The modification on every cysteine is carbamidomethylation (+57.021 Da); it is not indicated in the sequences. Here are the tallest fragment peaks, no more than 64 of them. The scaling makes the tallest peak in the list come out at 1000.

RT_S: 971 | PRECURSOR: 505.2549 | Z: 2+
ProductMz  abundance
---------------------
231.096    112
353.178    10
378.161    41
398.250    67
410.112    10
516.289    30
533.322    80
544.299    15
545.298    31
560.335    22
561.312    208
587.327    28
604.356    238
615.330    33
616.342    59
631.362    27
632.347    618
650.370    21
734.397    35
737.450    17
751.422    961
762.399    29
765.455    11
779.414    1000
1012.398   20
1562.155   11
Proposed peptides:
#1 RIQYAFPD - secure, 98%
Modifications: none
Formula: C47H68N12O13
Monoisotopic mass: 1008.5029 Da
Precursor error: -7.6 ppm
Cleavages seen: 4 of 7
Termini: one end was not made by the enzyme
Stretches of unproven order: R1-Q3, P7-D8
Interpreted peaks: 231.096 is y2; 378.161 is y3; 398.250 is b3; 561.312 is b4; 632.347 is b5; 779.414 is b6; 604.356 is a5; 751.422 is a6

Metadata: Enzyme: trypsin. Source instrument: timsTOF Pro.